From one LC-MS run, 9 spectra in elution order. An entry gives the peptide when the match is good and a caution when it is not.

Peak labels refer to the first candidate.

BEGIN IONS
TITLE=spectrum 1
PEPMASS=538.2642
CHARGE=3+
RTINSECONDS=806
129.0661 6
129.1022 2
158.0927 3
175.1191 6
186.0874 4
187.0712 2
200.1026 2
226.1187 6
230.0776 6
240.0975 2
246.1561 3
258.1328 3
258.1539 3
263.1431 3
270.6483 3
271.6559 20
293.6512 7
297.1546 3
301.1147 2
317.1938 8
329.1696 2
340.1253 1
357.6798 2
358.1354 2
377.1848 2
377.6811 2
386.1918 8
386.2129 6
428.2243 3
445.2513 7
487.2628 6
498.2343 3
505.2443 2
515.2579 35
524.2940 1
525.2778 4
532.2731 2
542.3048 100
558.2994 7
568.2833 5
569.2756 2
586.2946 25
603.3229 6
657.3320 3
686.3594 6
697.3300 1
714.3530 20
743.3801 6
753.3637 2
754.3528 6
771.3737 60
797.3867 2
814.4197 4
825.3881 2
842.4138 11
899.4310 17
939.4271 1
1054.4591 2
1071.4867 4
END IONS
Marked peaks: no assignments
Call: not identified

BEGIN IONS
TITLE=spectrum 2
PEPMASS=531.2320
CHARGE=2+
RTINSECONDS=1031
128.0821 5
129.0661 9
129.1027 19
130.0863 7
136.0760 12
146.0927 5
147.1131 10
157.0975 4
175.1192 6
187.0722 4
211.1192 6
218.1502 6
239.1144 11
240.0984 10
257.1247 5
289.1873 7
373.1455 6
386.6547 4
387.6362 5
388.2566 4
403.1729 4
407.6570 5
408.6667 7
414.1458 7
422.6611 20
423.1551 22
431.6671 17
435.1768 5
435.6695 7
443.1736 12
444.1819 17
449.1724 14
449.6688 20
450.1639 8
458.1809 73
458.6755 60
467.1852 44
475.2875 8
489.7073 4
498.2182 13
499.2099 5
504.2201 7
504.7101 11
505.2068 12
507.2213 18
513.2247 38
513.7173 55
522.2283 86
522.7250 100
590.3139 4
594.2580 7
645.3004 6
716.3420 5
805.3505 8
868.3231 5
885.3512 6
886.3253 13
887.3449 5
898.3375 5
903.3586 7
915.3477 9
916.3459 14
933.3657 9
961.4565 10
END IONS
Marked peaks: y1 147.1131 | y2 218.1502 | y3 289.1873 | y4 388.2566 | y5 475.2875 | y7 2+ 403.1729 | b2 257.1247 | b8 915.3477 | y1-H2O 129.1027 | y1-NH3 130.0863 | b2-H2O 239.1144 | b2-NH3 240.0984 | prec-H2O 2+ 522.2283 | prec-NH3 2+ 522.7250 | immonium Y 136.0760
Call: QQYESVAAK with a calcium ion in place of two protons (+37.947 Da); the site is not settled 75%

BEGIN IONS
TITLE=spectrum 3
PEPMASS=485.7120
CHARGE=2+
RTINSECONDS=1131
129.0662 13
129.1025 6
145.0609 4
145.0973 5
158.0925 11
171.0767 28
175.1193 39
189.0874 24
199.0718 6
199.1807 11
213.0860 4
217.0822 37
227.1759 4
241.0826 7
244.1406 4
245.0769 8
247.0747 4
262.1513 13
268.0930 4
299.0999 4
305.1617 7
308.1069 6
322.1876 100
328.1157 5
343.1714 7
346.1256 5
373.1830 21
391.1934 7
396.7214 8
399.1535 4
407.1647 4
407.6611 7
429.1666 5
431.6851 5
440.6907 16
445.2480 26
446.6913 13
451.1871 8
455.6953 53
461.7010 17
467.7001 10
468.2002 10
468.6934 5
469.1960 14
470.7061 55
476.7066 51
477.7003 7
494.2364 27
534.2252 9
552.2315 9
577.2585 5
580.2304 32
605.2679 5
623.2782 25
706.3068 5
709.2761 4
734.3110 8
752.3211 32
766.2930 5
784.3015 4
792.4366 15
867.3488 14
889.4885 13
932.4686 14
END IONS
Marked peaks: y1 175.1193 | y2 262.1513 | y3 391.1934 | y5 577.2585 | y7 2+ 429.1666 | b2 227.1759 | b4 451.1871 | b5 580.2304 | b6 709.2761 | y1-NH3 158.0925 | y2-H2O 244.1406 | y3-H2O 373.1830 | a2 199.1807 | a5 552.2315 | prec-H2O 2+ 476.7066 | int(EES-H2O) 328.1157 | int(EES) 346.1256
Call: LLEGEESR with a calcium ion in place of two protons (+37.947 Da) (unlocalised) 90%

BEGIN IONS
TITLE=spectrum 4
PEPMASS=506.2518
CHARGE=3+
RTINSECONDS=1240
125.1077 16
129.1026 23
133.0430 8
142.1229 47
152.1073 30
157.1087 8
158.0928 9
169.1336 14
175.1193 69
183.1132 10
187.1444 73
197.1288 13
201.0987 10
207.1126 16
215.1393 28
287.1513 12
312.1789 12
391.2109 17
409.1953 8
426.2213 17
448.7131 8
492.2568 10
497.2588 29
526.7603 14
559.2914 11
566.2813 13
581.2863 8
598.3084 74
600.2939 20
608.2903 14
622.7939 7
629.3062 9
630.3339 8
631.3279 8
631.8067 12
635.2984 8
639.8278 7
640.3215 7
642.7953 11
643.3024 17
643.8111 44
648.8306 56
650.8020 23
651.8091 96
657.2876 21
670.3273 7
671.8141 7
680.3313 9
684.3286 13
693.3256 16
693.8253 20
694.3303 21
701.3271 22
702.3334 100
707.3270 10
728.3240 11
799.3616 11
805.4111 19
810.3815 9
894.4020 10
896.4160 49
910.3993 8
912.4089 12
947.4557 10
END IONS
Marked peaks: no assignments
Call: no confident match

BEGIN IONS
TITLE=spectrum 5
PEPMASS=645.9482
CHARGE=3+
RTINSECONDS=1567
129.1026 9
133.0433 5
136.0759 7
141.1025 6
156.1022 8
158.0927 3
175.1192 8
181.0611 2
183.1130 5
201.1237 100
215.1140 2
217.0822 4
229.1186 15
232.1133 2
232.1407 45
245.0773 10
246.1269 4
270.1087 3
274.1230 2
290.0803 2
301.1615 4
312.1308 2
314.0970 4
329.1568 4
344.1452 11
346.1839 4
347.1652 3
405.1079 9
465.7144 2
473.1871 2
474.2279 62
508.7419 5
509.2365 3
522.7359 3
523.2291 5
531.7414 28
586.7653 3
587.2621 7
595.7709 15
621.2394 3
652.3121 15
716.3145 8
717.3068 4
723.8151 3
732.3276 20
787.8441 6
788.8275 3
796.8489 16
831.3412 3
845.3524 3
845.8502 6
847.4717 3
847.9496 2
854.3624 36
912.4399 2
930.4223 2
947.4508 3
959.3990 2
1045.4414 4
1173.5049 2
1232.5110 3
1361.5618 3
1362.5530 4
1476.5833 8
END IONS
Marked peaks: y1 175.1192 | y2 232.1407 | y3 347.1652 | y5 621.2394 | y8 947.4508 | y8 2+ 474.2279 | y9 2+ 531.7414 | y10 2+ 595.7709 | y11 2+ 652.3121 | y12 2+ 732.3276 | y13 2+ 796.8489 | y14 2+ 854.3624 | b2 229.1186 | b3 344.1452 | b4 473.1871 | y1-NH3 158.0927 | y2-NH3 215.1140 | y3-H2O 329.1568 | y8-NH3 930.4223 | y8-NH3 2+ 465.7144 | y9-NH3 1045.4414 | y9-NH3 2+ 523.2291 | y10-NH3 1173.5049 | y10-NH3 2+ 587.2621 | y12-NH3 2+ 723.8151 | y13-H2O 2+ 787.8441 | y14-H2O 2+ 845.3524 | y14-NH3 2+ 845.8502 | a2 201.1237 | int(DE-CO) 217.0822 | int(DE) 245.0773 | int(C(cam)L-CO) 246.1269 | int(C(cam)L) 274.1230 | int(EC(cam)) 290.0803 | int(DEC(cam)) 405.1079 | immonium C(cam) 133.0433
Call: DIDEC(cam)LQN(deam)GRIC(cam)NN(deam)GR 85%; alternatively DIDEC(cam)LQN(deam)GRIC(cam)N(deam)NGR 10%
Positional isomers that this scan does not fully resolve.

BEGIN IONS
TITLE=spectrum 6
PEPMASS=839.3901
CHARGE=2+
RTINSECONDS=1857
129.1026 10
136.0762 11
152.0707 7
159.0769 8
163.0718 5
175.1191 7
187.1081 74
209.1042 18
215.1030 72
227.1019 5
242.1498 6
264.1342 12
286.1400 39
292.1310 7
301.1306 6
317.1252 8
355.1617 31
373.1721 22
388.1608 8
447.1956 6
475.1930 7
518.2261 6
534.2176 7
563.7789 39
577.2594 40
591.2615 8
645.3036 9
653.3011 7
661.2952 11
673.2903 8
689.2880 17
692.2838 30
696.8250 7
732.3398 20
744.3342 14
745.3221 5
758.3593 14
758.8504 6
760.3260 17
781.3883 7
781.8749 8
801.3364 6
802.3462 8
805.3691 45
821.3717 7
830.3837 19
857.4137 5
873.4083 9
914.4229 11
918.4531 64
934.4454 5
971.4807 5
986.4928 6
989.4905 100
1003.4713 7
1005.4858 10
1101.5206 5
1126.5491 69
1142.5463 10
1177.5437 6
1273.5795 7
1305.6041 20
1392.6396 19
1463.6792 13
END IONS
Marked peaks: no assignments
Call: unassigned

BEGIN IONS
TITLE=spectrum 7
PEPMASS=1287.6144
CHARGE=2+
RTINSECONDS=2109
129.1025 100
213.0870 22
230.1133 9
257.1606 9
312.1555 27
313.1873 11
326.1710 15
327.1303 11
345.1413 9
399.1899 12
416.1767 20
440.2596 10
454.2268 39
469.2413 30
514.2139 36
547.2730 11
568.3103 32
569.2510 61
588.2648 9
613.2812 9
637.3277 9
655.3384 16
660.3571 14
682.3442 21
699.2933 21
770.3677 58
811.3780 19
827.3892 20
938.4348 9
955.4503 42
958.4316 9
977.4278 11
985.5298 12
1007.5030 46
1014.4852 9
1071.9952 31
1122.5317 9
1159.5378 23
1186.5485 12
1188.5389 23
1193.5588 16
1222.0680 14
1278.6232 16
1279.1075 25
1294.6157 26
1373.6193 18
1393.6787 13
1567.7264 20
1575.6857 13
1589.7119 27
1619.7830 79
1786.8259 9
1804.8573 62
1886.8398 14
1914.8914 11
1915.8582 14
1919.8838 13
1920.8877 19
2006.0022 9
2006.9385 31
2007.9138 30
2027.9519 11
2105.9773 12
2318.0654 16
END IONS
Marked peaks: y18 1919.8838 | y19 2006.9385 | y20 2105.9773 | y22 2318.0654 | b3 257.1606 | b5 469.2413 | b6 568.3103 | b7 655.3384 | b18 1786.8259 | b19 1915.8582 | b19 2+ 958.4316 | b21 2+ 1071.9952 | b22 2+ 1122.5317 | b23 2+ 1186.5485 | b24 2+ 1222.0680 | y3-H2O 313.1873 | b7-H2O 637.3277 | prec-H2O 2+ 1278.6232 | prec-NH3 2+ 1279.1075 | int(PDV) 312.1555 | int(EPV) 326.1710 | int(PDVS) 399.1899 | int(DVSN) 416.1767 | y18 iso1 1920.8877
Call: GAKPDVSNGQPEVTGEPVELNTQAL and an aluminium ion in place of three protons (+23.958 Da), position not fixed by the fragments 40%

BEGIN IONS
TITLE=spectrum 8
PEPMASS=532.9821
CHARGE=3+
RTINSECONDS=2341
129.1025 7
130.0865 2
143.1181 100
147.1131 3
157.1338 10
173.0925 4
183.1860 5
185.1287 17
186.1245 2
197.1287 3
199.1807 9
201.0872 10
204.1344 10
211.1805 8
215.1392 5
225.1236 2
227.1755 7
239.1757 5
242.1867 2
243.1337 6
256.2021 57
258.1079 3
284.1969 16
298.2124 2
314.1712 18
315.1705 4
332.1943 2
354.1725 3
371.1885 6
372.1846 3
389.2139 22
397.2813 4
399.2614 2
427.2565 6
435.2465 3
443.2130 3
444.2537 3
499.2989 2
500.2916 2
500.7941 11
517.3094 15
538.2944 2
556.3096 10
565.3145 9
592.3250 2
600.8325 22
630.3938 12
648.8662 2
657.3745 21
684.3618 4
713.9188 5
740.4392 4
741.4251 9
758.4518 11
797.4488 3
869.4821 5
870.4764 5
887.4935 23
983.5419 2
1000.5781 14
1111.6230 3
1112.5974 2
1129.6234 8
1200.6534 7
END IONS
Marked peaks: y1 147.1131 | y2 204.1344 | y3 332.1943 | y4 389.2139 | y5 517.3094 | y6 630.3938 | y7 758.4518 | y8 887.4935 | y8 2+ 444.2537 | y9 1000.5781 | y9 2+ 500.7941 | y10 1129.6234 | y10 2+ 565.3145 | y11 1200.6534 | y11 2+ 600.8325 | y12 2+ 657.3745 | y13 2+ 713.9188 | b2 284.1969 | b3 397.2813 | y1-H2O 129.1025 | y1-NH3 130.0865 | y2-H2O 186.1245 | y4-NH3 372.1846 | y7-NH3 741.4251 | y8-H2O 869.4821 | y8-NH3 870.4764 | y8-H2O 2+ 435.2465 | y10-NH3 1112.5974 | y10-H2O 2+ 556.3096 | y11-NH3 2+ 592.3250 | y12-NH3 2+ 648.8662 | a1 143.1181 | a2 256.2021 | int(LA-CO) 157.1338 | int(AE-CO) 173.0925 | int(LA) 185.1287 | int(LL-CO) 199.1807 | int(AE) 201.0872 | int(EL-CO) 215.1392 | int(EL-H2O) 225.1236 | int(LL) 227.1755 | int(LK) 242.1867 | int(EL) 243.1337 | int(EQ) 258.1079 | int(LLA) 298.2124 | int(LAE) 314.1712 | int(LLAE) 427.2565 | int(AELE) 443.2130
Call: (cam)-ILLAELEQLKGQGK 80%

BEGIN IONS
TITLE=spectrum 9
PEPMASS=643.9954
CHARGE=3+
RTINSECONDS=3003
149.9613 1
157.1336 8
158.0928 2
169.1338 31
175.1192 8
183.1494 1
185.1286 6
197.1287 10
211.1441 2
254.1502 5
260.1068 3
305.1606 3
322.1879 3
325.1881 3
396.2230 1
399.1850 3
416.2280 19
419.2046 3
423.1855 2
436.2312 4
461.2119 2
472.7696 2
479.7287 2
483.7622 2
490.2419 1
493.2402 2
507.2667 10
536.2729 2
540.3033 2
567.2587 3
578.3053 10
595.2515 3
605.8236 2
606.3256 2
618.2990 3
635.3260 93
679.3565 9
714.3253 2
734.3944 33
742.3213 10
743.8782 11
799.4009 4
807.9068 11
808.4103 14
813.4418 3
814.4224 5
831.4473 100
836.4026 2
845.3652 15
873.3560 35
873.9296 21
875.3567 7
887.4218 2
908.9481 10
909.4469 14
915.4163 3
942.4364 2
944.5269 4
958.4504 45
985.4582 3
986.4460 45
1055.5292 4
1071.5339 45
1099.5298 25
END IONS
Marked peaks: y1 175.1192 | y2 322.1879 | y3 436.2312 | y4 507.2667 | y5 578.3053 | y6 635.3260 | y7 734.3944 | y8 831.4473 | y8 2+ 416.2280 | y9 944.5269 | y9 2+ 472.7696 | y13 2+ 743.8782 | y14 2+ 807.9068 | y16 2+ 908.9481 | b2 185.1286 | b5 595.2515 | b6 742.3213 | b7 873.3560 | b8 986.4460 | b9 1099.5298 | y1-NH3 158.0928 | y2-NH3 305.1606 | y3-NH3 419.2046 | y4-NH3 490.2419 | y6-NH3 618.2990 | y8-NH3 814.4224 | y14-NH3 2+ 799.4009 | a2 157.1336 | a5 567.2587 | a6 714.3253 | a7 845.3652 | a8 958.4504 | a9 1071.5339 | int(PV-CO) 169.1338 | int(LP-CO) 183.1494 | int(PV) 197.1287 | int(LP) 211.1441 | int(PVG) 254.1502 | int(MQ) 260.1068 | int(PVGA) 325.1881 | int(PVGAA) 396.2230 | y14 2+ iso1 808.4103 | y16 2+ iso1 909.4469
Call: LAMQEFMILPVGAANFR with a sodium ion in place of a proton (+21.982 Da) (unlocalised) 90%

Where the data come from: The sample comes from Homo sapiens. Sample details: material: lens fiber cells; extract: urea-insoluble fraction. Proteolysis: trypsin. MS/MS on Q Exactive, fragmentation by HCD.